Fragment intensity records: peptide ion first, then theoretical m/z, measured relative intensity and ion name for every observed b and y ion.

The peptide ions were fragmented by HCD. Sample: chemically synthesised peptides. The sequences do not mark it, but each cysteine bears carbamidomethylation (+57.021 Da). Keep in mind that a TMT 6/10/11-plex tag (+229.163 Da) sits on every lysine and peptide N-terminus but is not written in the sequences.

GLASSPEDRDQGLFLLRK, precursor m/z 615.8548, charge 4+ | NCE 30
376.276 | 20 y1
492.307 | 60 y10+++
530.649 | 100 y11+++
602.392 | 40 y8++
629.317 | 20 b10++
645.377 | 40 b5
659.906 | 20 y9++
778.399 | 40 b13++
851.934 | 40 b14++
871.472 | 40 b7
908.476 | 20 b15++
986.499 | 20 b8

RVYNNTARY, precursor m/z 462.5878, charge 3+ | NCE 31
182.081 | 29 y1
193.639 | 30 b1++
243.174 | 6 b2++
255.637 | 3 y4++
324.705 | 9 b3++
338.182 | 12 y2
381.727 | 24 b4++
386.271 | 4 b1
409.219 | 61 y3
438.748 | 50 b5++
489.272 | 88 b6++
510.267 | 61 y4
524.790 | 100 b7++
624.310 | 61 y5
648.403 | 11 b3
738.353 | 40 y6
762.446 | 6 b4
901.416 | 18 y7
1000.485 | 9 y8
1048.574 | 4 b7

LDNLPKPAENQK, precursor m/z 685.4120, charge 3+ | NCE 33
343.254 | 1 b1
376.276 | 1 y1
458.281 | 4 b2
504.334 | 1 y2
570.363 | 7 b6++
572.324 | 2 b3
618.377 | 2 y3
654.408 | 1 b8++
685.408 | 100 b4
718.929 | 2 b9++
741.956 | 1 y9++
747.420 | 1 y4
775.951 | 1 b10++
782.461 | 1 b5
798.977 | 3 y10++
818.457 | 1 y5
839.980 | 1 b11++
856.491 | 1 y11++
915.510 | 5 y6
1139.719 | 1 b6
1369.820 | 1 y8

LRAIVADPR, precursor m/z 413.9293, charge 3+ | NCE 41
175.119 | 64 y1
250.181 | 15 b2++
272.172 | 100 y2
285.700 | 8 b3++
342.242 | 8 b4++
343.254 | 5 b1
391.776 | 7 b5++
427.295 | 4 b6++
484.808 | 8 b7++
499.355 | 2 b2
570.393 | 3 b3
683.477 | 6 b4
782.545 | 3 b5
853.582 | 1 b6

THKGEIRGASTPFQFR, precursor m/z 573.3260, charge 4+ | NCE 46
175.119 | 100 y1
234.642 | 5 b2++
275.850 | 4 b3+++
294.857 | 7 b4+++
322.187 | 12 y2
331.218 | 16 b1
337.871 | 10 b5+++
347.687 | 4 y5++
413.271 | 7 b3++
441.782 | 6 b4++
450.246 | 13 y3
468.277 | 12 b2
470.286 | 3 b9+++
499.296 | 9 b10+++
506.303 | 44 b5++
532.979 | 12 b11+++
562.845 | 8 b6++
597.314 | 19 y4
640.349 | 16 y11++
694.367 | 35 y5
733.381 | 3 y13++
795.415 | 6 y6
882.447 | 6 y7
953.484 | 3 y8
980.539 | 3 y15++
1010.505 | 14 y9

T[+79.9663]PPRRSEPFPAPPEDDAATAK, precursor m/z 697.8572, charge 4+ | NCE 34
224.160 | 1 y2++
274.684 | 7 y3++
376.276 | 74 y1
378.527 | 2 b7+++
411.184 | 45 b1
447.313 | 94 y2
459.901 | 11 b9+++
492.252 | 9 b10+++
515.931 | 25 b11+++
548.282 | 9 b12+++
548.361 | 100 y3
567.287 | 6 b7++
573.796 | 4 y9++
580.633 | 2 b13+++
615.813 | 1 b8++
619.398 | 50 y4
622.322 | 42 y10++
623.647 | 7 b14+++
661.989 | 16 b15+++
676.679 | 3 y17+++
689.348 | 19 b9++
690.435 | 13 y5
700.331 | 69 b16+++
706.367 | 2 y12++
724.010 | 27 b17+++
737.874 | 4 b10++
747.689 | 7 b18+++
773.392 | 39 b11++
793.415 | 3 y20+++
805.462 | 6 y6
920.489 | 6 y7
934.966 | 2 b14++
1014.515 | 1 y17++
1049.531 | 3 y8
1049.993 | 4 b16++
1085.512 | 2 b17++
1121.031 | 1 b18++
1146.584 | 7 y9
1243.637 | 2 y10

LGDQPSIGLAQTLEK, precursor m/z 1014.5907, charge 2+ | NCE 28
343.254 | 10 b1
376.276 | 23 y1
400.276 | 3 b2
505.318 | 10 y2
515.303 | 100 b3
618.402 | 6 y3
643.361 | 30 b4
693.414 | 3 y11++
719.450 | 8 y4
740.414 | 2 b5
827.446 | 6 b6
847.509 | 6 y5
918.546 | 8 y6
940.530 | 14 b7
997.552 | 4 b8
1031.630 | 3 y7
1088.651 | 18 y8
1110.636 | 7 b9
1181.673 | 4 b10
1201.735 | 4 y9
1288.767 | 3 y10
1309.731 | 4 b11
1385.820 | 21 y11
1410.779 | 2 b12
1513.879 | 25 y12
1523.863 | 3 b13
1652.906 | 4 b14
1685.927 | 4 y14

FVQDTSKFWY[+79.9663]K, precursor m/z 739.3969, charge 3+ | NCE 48
376.276 | 39 y1
377.239 | 100 b1
476.307 | 37 b2
604.366 | 14 b3
619.305 | 14 y2
632.869 | 4 b7++
706.403 | 3 b8++
719.393 | 33 b4
749.399 | 1 y7++
805.385 | 11 y3
820.440 | 8 b5
907.472 | 5 b6
952.453 | 8 y4